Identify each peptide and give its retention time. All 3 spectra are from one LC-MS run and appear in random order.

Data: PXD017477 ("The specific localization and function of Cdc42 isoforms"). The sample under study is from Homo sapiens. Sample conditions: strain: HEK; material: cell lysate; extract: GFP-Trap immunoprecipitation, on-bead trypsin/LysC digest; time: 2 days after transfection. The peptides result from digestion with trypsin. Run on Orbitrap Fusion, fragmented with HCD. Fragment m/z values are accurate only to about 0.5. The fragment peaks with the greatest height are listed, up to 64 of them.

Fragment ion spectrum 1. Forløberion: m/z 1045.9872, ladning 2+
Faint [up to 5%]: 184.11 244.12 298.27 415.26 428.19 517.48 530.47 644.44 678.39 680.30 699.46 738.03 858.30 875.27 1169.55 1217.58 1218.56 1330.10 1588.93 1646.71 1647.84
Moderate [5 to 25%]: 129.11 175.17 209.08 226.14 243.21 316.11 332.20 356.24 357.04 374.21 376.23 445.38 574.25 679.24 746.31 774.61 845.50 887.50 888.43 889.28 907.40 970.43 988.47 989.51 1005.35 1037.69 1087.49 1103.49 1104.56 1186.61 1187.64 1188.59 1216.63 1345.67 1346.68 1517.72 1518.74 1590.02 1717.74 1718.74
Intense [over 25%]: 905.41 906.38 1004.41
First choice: NKMAEGDELVVPETSDNSR (secure, 99%)
Peak assignments: 175.17 y1 | 226.14 b2-NH3 | 243.21 b2 | 356.24 b3-H2O | 374.21 b3 | 376.23 y3 | 428.19 b4-NH3 | 445.38 b4 | 574.25 b5 | 679.24 y6 | 746.31 b7 | 858.30 b8-NH3 | 875.27 b8 | 887.50 y8-H2O | 888.43 y8-NH3 | 905.41 y8 | 906.38 y8 isotope | 970.43 b9-H2O | 988.47 b9 | 989.51 b9 isotope | 1004.41 y9 | 1005.35 y9 isotope | 1087.49 b10 | 1103.49 y10 | 1104.56 y10 isotope | 1169.55 b11-NH3 | 1186.61 b11 | 1187.64 b11 isotope | 1216.63 y11 | 1217.58 y11 isotope | 1345.67 y12 | 1346.68 y12 isotope | 1517.72 y14 | 1518.74 y14 isotope | 1646.71 y15 | 1647.84 y15 isotope | 1717.74 y16 | 1718.74 y16 isotope
RT: 32.5 min

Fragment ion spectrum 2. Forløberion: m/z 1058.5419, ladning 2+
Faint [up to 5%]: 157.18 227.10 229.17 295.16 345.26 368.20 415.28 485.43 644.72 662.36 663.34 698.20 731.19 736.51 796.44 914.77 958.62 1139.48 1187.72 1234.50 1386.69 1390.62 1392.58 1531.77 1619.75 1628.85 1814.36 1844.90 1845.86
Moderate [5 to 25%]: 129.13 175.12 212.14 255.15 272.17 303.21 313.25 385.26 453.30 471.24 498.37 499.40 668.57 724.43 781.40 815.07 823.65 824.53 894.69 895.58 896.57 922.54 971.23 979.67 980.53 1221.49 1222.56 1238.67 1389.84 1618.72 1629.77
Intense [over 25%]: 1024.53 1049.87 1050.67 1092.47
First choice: ASPNTPPGRVDENGPELLPR (secure, 99%)
Peak assignments: 157.18 y1-H2O | 175.12 y1 | 255.15 y2-NH3 | 272.17 y2 | 368.20 y3-NH3 | 385.26 y3 | 453.30 b5-H2O | 471.24 b5 | 498.37 y4 | 499.40 y4 isotope | 668.57 b13 2+ | 724.43 y6 | 781.40 y7 | 823.65 y15 2+ | 895.58 y8 | 896.57 y8 isotope | 979.67 y18 2+ | 1024.53 y9 | 1049.87 parent-H2O 2+ | 1092.47 b11 | 1139.48 y10 | 1221.49 b12 | 1222.56 b12 isotope | 1238.67 y11 | 1392.58 b14 | 1531.77 y14-NH3 | 1618.72 b16 | 1619.75 b16 isotope | 1628.85 y15-NH3 | 1844.90 b18 | 1845.86 b18 isotope
RT: 40.3 min

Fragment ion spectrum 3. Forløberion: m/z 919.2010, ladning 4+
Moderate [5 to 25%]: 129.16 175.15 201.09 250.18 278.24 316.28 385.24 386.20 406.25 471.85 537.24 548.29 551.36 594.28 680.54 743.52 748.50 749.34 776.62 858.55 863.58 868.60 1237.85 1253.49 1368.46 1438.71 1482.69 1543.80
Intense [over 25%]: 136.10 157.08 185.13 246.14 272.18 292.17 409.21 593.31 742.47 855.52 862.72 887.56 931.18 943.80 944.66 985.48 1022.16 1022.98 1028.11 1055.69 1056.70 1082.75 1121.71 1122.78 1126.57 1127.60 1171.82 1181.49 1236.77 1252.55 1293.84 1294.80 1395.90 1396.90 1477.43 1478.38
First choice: AIMNYQYGFNMVMSHPHAVNEIALSLNNKNPR (secure, 99%)
Peak assignments: 136.10 imm(Y) | 157.08 a2 or y1-H2O | 175.15 y1 | 185.13 b2 | 272.18 y2 | 316.28 b3 | 386.20 y3 | 471.85 y8 2+ | 593.31 b5 | 594.28 b5 isotope | 742.47 y6 | 743.52 y6 isotope | 855.52 y7 | 931.18 y25 3+ | 943.80 y17 2+ | 985.48 y26 3+ | 1028.11 y27 3+ | 1055.69 y9 | 1121.71 y20 2+ | 1126.57 y10 | 1127.60 y10 isotope | 1236.77 y22 2+ | 1293.84 y23 2+ | 1395.90 y25 2+ | 1477.43 y26 2+ | 1482.69 y13
RT: 71.9 min